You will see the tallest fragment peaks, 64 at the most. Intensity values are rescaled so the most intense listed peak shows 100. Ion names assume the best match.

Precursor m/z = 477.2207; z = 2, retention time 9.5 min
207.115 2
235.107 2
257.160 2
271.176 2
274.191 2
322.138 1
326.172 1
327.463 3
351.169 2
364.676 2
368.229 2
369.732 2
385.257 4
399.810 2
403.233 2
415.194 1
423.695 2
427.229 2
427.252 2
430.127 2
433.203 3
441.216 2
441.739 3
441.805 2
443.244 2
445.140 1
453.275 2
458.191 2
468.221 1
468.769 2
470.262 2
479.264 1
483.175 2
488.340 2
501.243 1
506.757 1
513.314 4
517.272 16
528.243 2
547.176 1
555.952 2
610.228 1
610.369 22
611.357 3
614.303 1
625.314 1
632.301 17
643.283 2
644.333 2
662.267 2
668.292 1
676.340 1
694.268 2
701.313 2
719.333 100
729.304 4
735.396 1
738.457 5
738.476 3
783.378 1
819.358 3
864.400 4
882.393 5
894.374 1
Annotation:
719.333: y6
632.301: y5
517.272: y4
882.393: y7
257.160: y2-NH3
207.115: a2
403.233: y3
351.169: y6-H2O^2
701.313: y6-H2O
235.107: b2
274.191: y2
458.191: int(DNEV)
322.138: b3
468.221: prec-H2O^2
ID: AYSDNEVR - 0.99
Modified residues: none; Chemical formula: C39H60N12O16; Monoisotopic mass: 952.4250 Da; Precursor mass error: +1.9 ppm; From protein: Kinesin (BruAb1_1029, Q57DA5); Residues: 313-320; Taxon: Brucella abortus; Precursor neutral mass: 952.427 Da; Order not shown by the fragments: V7-R8

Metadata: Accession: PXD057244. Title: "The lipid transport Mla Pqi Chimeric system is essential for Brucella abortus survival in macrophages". Taxonomy: Brucella abortus. Protein digestion was performed with trypsin. Note that the instrument was timsTOF Pro.